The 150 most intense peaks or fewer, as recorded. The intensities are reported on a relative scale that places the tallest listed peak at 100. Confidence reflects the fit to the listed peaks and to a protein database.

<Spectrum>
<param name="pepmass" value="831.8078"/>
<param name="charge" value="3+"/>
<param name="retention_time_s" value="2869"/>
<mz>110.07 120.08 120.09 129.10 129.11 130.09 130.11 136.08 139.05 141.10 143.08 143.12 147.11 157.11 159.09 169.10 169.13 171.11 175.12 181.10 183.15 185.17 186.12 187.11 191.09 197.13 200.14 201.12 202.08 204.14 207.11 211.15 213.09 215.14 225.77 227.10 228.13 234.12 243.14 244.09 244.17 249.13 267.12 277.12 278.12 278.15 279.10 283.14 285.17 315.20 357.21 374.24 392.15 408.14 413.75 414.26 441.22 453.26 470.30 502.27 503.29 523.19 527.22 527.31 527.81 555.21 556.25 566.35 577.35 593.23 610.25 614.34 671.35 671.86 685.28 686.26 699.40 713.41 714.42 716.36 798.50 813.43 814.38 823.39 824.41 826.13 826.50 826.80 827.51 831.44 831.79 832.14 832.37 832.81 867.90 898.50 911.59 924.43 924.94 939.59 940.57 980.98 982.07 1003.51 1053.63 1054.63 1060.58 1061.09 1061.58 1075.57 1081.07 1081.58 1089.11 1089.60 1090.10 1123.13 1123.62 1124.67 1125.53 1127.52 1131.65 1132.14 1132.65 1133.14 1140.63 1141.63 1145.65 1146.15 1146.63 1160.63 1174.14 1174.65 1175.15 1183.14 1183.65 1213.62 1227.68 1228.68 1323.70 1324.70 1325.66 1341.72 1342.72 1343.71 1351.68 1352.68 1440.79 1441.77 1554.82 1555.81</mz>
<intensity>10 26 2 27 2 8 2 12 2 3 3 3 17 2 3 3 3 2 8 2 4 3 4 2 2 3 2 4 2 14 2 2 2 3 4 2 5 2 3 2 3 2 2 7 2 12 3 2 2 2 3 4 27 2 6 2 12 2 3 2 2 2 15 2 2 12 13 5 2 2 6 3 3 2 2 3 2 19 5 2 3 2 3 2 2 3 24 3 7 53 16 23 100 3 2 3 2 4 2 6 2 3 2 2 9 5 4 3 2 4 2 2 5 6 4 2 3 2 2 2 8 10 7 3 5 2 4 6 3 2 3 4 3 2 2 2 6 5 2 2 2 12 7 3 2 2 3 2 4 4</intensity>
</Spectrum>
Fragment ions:
| m/z | ion |
|---|---|
| 147.11 | y1 |
| 204.14 | y2 |
| 374.24 | y4 |
| 503.29 | y5 |
| 699.40 | y7 |
| 1140.63 | y11 |
| 1227.68 | y12 |
| 614.34 | y12^2 |
| 1341.72 | y13 |
| 671.35 | y13^2 |
| 1440.79 | y14 |
| 1554.82 | y15 |
| 285.17 | b2 |
| 453.26 | b4 |
| 566.35 | b5 |
| 713.41 | b6 |
| 357.21 | b6^2 |
| 826.50 | b7 |
| 413.75 | b7^2 |
| 939.59 | b8 |
| 470.30 | b8^2 |
| 1053.63 | b9 |
| 527.31 | b9^2 |
| 1060.58 | b19^2 |
| 1089.11 | b20^2 |
| 1145.65 | b21^2 |
| 1174.14 | b22^2 |
| 129.10 | y1-H2O |
| 130.09 | y1-NH3 |
| 186.12 | y2-H2O |
| 187.11 | y2-NH3 |
| 243.14 | y5-H2O^2 |
| 1123.62 | y11-NH3 |
| 1323.70 | y13-H2O |
| 1324.70 | y13-NH3 |
| 1160.63 | y22-NH3^2 |
| 129.11 | a1 |
| 798.50 | a7 |
| 911.59 | a8 |
| 826.13 | p-NH3^3 |
| 141.10 | PA-CO internal |
| 143.12 | GI-CO internal |
| 169.10 | PA internal |
| 169.13 | PV-CO internal |
| 171.11 | GI internal |
| 197.13 | PV internal |
| 200.14 | IN-CO internal |
| 202.08 | NS internal |
| 228.13 | IN internal |
| 120.08 | Imm-F |
| 130.11 | y1-H2O isotope |
| 527.81 | b9^2 isotope |
| 714.42 | b6 isotope |
| 1054.63 | b9 isotope |
| 1061.09 | b19^2 isotope |
| 1061.58 | b19^2 2nd isotope |
| 1141.63 | y11 isotope |
| 1146.15 | b21^2 isotope |
| 1228.68 | y12 isotope |
| 1342.72 | y13 isotope |
Putative peptide: RQPALFIINVNSGEVRPVEGIGK - 90%
Modifications: none
Formula: C111H185N33O32
Calculated mass: 2492.3863 Da
Precursor error: +6.1 ppm
Intensity explained: 38%
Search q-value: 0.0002
Order not fixed by the main ion series: R1-Q2, P3-A4, G13-R16, P17-V18

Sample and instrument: Proteins were digested with trypsin. Method used for fragmentation: HCD.